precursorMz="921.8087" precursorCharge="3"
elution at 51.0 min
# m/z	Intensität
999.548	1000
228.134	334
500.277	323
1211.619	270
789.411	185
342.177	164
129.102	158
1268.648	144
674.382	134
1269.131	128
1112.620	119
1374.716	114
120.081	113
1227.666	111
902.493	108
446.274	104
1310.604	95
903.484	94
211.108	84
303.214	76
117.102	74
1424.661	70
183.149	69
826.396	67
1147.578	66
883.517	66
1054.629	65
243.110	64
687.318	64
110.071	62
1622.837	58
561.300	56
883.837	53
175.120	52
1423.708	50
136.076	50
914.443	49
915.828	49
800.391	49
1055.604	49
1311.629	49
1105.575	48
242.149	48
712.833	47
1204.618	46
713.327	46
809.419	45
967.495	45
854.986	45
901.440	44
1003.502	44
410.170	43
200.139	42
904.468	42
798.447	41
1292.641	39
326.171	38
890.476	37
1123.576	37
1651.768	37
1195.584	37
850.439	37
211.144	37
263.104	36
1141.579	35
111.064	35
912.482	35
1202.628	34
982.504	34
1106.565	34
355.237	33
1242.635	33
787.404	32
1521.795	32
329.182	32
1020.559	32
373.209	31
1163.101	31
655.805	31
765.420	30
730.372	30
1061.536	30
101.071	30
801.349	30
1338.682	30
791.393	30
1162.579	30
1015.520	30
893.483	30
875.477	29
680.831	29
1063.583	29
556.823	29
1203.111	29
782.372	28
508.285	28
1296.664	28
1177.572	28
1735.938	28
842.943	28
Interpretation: VQNPDGTMGKITFFDIPLDLDSIAR, 99%
PTMs: none
Error: +3.4 ppm
Explained intensity: 61%
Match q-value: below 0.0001
Taxon: Akkermansia muciniphila
Precursor neutral mass: 2762.404 Da
Stretches of unproven order: V1-Q2, G6-K10, I23-A24
Assignments: 175.12 = y1, 446.27 = y4, 561.30 = y5, 674.38 = y6, 789.41 = y7, 902.49 = y8, 999.55 = y9, 500.28 = y9^2, 1112.62 = y10, 556.82 = y10^2, 1227.67 = y11, 1374.72 = y12, 1521.80 = y13, 1622.84 = y14, 1735.94 = y15, 1105.58 = y20^2, 1163.10 = y21^2, 1211.62 = y22^2, 1268.65 = y23^2, 228.13 = b2, 342.18 = b3, 1141.58 = b11, 1242.64 = b12, 1651.77 = b15, 826.40 = b15^2, 1203.11 = b22^2, 329.18 = y6-NH3^2, 982.50 = y9-NH3, 1202.63 = y22-H2O^2, 211.11 = b2-NH3, 1123.58 = b11-H2O, 200.14 = a2, 183.15 = IP-CO internal, 211.14 = IP internal, 243.11 = QN internal, 263.10 = FD internal, 326.17 = DIP internal, 410.17 = FFD internal, 101.07 = immonium Q, 120.08 = immonium F

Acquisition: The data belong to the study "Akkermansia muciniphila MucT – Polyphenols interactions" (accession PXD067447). Source organism: Akkermansia muciniphila ATCC BAA-835. The protein sample was treated with trypsin for digestion. Instrument: Orbitrap Exploris 480, HCD.